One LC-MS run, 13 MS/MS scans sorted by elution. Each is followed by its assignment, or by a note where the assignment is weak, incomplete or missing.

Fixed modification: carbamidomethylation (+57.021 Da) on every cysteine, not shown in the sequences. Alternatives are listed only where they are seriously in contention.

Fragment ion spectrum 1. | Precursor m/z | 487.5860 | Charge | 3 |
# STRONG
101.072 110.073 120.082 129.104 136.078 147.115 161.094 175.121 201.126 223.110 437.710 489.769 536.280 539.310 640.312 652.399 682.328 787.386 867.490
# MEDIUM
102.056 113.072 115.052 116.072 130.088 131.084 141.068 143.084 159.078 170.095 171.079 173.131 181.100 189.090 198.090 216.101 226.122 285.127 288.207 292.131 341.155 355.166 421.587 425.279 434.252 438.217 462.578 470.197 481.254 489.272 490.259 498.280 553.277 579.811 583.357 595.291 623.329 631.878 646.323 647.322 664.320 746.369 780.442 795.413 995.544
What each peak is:
101.072,Q immonium
110.073,H immonium
115.052,b2
136.078,Y immonium
175.121,y1
198.090,b3-18
216.101,b3
288.207,y2
434.252,y7(2+)
489.272,y8-18(2+)
489.769,y8-17(2+)
498.280,y8(2+)
539.310,y4
579.811,y9(2+)
623.329,y10(2+)
652.399,y5
867.490,y7
995.544,y8
Candidates:
- GGTSYQSQINHIR, confident
Error: +13.2 ppm
Matched intensity: 36%
Cleavages seen: 9 of 12
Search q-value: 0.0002
Cleavage: one end was not made by the enzyme
Residues whose order the peaks leave open: S7-Q8, N10-H11

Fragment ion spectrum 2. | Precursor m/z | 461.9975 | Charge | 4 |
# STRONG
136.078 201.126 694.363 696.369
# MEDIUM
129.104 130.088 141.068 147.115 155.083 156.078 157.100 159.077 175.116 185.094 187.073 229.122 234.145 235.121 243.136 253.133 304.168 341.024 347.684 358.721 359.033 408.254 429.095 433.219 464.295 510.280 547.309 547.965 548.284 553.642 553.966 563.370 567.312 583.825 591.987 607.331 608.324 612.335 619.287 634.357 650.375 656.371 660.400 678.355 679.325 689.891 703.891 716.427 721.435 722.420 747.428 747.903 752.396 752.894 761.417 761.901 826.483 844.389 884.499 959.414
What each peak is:
156.078,y1
159.077,a2
187.073,b2
235.121,y2-18
253.133,y2
358.721,y6(2+)
408.254,y7(2+)
553.642,y14(3+)
591.987,y15(3+)
619.287,b5
678.355,y12(2+)
716.427,y6
747.903,y13-17(2+)
Candidates:
- ADFREPNAEVPRPIPH, probable
Error: +15.1 ppm
Matched intensity: 21%
Cleavages seen: 8 of 15
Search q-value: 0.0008
Cleavage: one end was not made by the enzyme
Residues whose order the peaks leave open: F3-R4, P6-E9, P11-I14

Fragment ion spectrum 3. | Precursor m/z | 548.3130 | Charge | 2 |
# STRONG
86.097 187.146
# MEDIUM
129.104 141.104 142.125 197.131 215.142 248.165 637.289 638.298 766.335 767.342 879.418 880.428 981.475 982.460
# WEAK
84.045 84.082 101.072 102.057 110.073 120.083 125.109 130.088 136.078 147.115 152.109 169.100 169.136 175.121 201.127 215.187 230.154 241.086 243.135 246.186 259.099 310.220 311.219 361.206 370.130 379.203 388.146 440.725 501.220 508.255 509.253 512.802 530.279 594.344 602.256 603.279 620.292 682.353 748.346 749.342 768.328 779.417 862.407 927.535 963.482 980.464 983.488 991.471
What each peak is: no ion series assigned
Candidates: no peptide assigned

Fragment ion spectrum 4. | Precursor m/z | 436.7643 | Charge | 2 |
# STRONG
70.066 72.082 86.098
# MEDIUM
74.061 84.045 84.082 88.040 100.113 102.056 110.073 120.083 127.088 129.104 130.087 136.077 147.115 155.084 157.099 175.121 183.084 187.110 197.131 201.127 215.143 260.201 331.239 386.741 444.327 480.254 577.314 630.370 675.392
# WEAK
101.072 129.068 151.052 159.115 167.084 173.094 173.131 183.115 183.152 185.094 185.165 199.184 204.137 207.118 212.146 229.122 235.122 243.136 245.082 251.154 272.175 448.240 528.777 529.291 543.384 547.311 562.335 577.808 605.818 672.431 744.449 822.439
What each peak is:
72.082,V immonium
84.045,E-18 immonium
84.082,K-17 immonium
86.098,L/I immonium
102.056,a1
129.104,y1-18
130.087,y1-17
147.115,y1
173.094,a2
201.127,internal EV-28
229.122,internal EV
260.201,y2
331.239,y3
444.327,y4
543.384,y5
672.431,y6
Candidates:
- EAEVLALK, probable
Error: +14.4 ppm
Matched intensity: 53%
Cleavages seen: 6 of 7
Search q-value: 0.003
Cleavage: one end was not made by the enzyme
Residues whose order the peaks leave open: E1-A2

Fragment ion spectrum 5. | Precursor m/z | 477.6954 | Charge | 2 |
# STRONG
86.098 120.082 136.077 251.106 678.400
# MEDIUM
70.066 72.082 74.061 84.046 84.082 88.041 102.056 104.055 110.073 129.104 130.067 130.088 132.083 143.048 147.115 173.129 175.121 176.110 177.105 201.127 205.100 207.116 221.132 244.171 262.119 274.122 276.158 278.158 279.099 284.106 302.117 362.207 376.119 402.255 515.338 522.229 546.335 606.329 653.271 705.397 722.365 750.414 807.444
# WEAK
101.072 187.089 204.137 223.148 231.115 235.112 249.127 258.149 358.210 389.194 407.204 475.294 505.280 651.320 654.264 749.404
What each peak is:
84.046,E-18 immonium
84.082,K-17 immonium
88.041,a1
102.056,E immonium
104.055,M immonium
129.104,y1-18
130.088,y1-17
147.115,y1
274.122,a2
278.158,y2
284.106,b2-18
302.117,b2
389.194,y3-18
407.204,y3
522.229,y4
653.271,y5
Candidates:
- DWMDEMK, probable
Error: +14.6 ppm
Matched intensity: 21%
Cleavages seen: 5 of 6
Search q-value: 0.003
Cleavage: one end was not made by the enzyme
Residues whose order the peaks leave open: D1-W2

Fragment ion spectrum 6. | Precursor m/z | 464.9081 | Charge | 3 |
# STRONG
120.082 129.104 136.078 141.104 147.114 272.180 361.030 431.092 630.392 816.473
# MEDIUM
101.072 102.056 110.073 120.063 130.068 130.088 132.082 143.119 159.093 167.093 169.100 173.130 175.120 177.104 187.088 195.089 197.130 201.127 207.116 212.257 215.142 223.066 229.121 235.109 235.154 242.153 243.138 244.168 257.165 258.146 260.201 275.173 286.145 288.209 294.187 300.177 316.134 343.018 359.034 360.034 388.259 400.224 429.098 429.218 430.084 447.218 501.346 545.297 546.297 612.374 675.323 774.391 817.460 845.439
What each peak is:
102.056,E immonium
110.073,H immonium
120.082,F immonium
136.078,Y immonium
175.120,y1
258.146,a3
286.145,b3
675.323,y5
774.391,y6
845.439,y7
Candidates:
- DGLVYAVEFSHR, possible
- KASTKDSESPSQK, unlikely
The fragments do not clearly separate these candidates.

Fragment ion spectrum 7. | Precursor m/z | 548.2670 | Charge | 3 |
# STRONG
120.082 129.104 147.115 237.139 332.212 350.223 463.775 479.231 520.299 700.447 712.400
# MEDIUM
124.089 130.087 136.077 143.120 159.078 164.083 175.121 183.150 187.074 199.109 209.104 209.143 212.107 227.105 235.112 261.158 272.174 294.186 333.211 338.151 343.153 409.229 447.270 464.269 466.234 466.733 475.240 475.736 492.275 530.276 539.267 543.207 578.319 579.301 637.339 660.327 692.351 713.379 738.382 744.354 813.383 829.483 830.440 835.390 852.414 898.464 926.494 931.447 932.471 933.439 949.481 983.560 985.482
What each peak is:
120.082,F immonium
159.078,a2
175.121,y1
187.074,b2
272.174,y2
409.229,y3
712.400,y6
898.464,y7
985.482,y8
Candidates:
- DALDNESWGFVHPR, likely

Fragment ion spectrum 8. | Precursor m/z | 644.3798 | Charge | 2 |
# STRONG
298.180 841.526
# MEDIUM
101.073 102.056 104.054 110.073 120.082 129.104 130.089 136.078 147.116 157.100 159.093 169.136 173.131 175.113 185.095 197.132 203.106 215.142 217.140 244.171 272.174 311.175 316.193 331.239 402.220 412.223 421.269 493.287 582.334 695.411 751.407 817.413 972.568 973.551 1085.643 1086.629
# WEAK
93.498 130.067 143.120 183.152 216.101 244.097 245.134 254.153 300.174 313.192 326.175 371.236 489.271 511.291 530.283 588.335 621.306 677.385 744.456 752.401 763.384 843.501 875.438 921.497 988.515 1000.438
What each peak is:
104.054,M immonium
129.104,y1-18
130.089,y1-17
147.116,y1
169.136,internal PV-28
175.113,a2
185.095,b2-18
197.132,internal PV
203.106,b2
215.142,internal TL
216.101,internal NT
217.140,internal LM-28
245.134,internal LM
298.180,b3-18
311.175,internal PVN
316.193,b3
331.239,y3
412.223,internal PVNT
421.269,y8(2+)
511.291,internal PVNTV
582.334,internal PVNTVA
841.526,y8
972.568,y9
1085.643,y10
Candidates:
- TTLMPVNTVALK, confident
Error: +14.2 ppm
Matched intensity: 65%
Cleavages seen: 5 of 11
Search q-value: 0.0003
Cleavage: one end was not made by the enzyme
Residues whose order the peaks leave open: P5-V9, A10-L11

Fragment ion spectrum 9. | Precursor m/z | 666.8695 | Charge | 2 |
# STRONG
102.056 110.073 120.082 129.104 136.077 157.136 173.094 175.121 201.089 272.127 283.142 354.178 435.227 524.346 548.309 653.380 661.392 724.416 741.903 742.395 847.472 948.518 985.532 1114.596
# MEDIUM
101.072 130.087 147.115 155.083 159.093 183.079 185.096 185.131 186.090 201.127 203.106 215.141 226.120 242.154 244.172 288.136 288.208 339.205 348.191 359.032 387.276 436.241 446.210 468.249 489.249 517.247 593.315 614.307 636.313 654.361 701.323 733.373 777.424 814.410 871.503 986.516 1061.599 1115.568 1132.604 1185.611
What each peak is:
102.056,a1
129.104,y1-18
130.087,y1-17
147.115,y1
159.093,W immonium
173.094,a2
183.079,b2-18
201.089,b2
272.127,b3
348.191,y3
435.227,y4
468.249,b5-18
548.309,y5
661.392,y6
847.472,y7
948.518,y8
985.532,b9
1061.599,y9
Candidates:
- EAALTWILSSNK, confident
Error: +11.9 ppm
Matched intensity: 36%
Cleavages seen: 9 of 11
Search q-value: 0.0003
Cleavage: one end was not made by the enzyme
Residues whose order the peaks leave open: E1-A2, S10-N11

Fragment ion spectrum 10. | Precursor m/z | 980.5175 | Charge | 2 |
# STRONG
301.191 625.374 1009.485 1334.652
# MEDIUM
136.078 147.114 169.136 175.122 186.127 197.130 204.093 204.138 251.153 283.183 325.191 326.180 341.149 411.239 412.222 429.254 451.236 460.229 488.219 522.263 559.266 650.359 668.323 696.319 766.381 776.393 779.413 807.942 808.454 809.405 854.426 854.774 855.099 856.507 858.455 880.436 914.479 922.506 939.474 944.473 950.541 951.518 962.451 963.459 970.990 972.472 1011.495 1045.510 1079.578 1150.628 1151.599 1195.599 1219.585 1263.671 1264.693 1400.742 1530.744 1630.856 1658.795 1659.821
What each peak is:
147.114,y1
186.127,y2-18
204.138,y2
301.191,y3
325.191,internal PVQ
411.239,y4-18
412.222,y4-17
429.254,y4
451.236,internal HLAE
625.374,y6
650.359,internal PLDPVQ
668.323,b12(2+)
766.381,b14(2+)
858.455,y16(2+)
950.541,y9
1079.578,y10
1150.628,y11
1263.671,y12
1400.742,y13
1659.821,b15
Candidates:
- [+43.0058]-SNPFAHLAEPLDPVQPGK, probable
Error: +18.1 ppm
Matched intensity: 41%
Cleavages seen: 11 of 17
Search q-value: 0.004
Residues whose order the peaks leave open: S1-N2, P3-A5, P10-D12, P13-V14

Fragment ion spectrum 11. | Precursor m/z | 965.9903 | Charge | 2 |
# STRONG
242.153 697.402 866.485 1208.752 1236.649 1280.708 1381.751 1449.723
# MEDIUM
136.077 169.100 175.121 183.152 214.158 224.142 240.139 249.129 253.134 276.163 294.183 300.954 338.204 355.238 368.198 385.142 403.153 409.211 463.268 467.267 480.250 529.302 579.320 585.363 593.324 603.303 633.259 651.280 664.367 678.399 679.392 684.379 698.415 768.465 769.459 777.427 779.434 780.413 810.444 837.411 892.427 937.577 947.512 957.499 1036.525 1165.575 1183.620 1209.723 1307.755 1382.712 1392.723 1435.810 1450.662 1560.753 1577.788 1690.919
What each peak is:
294.183,y2
385.142,b4-18
403.153,b4
409.211,y3
579.320,y5
633.259,b6-18
651.280,b6
678.399,y6
779.434,y7
866.485,y8
947.512,y9-18
1280.708,y12
1381.751,y13
Candidates:
- ADDTFTPAFVSTVGIDFK, probable
Error: +15.5 ppm
Matched intensity: 25%
Cleavages seen: 9 of 17
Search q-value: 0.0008
Cleavage: one end was not made by the enzyme
Residues whose order the peaks leave open: A1-T4, P7-V10, G14-I15, F17-K18

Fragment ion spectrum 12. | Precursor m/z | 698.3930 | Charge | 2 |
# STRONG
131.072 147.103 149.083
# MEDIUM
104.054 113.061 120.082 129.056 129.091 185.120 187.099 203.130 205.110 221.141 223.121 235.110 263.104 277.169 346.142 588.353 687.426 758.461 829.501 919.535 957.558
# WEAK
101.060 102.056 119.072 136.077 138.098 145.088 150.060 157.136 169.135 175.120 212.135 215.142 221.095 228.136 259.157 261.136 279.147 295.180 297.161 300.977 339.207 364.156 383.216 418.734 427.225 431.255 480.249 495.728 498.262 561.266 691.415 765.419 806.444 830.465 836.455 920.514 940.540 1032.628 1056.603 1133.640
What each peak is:
120.082,F immonium
235.110,a2
263.104,b2
346.142,b3-18
364.156,b3
431.255,y4
691.415,y6
806.444,y7
919.535,y8
1032.628,y9
1133.640,y10
Candidates:
- DFTLLDFINAVK, possible

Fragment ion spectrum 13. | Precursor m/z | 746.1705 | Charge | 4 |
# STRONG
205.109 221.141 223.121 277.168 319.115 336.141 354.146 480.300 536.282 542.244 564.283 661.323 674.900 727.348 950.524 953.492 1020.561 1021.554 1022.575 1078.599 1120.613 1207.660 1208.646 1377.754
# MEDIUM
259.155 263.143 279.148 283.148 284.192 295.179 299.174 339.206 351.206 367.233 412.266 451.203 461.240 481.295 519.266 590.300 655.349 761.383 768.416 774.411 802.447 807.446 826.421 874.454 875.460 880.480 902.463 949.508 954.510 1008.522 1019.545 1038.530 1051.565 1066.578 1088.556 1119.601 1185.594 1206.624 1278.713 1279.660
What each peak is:
299.174,b3
412.266,b4
480.300,y4
949.508,y16-18(2+)
953.492,b9
1066.578,b10
1078.599,y9
1207.660,y10
Candidates:
- QGLLPSLEDLLFYTIAEGQEK[+43.0058]IPVHK, possible

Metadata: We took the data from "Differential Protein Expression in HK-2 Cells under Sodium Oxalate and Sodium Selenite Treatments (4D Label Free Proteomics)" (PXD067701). Sample organism: Homo sapiens. Sample details: strain: HK-2; material: cells; treatment: sodium oxalate. Proteolysis: trypsin. Instrument: Q Exactive (fragmentation by HCD).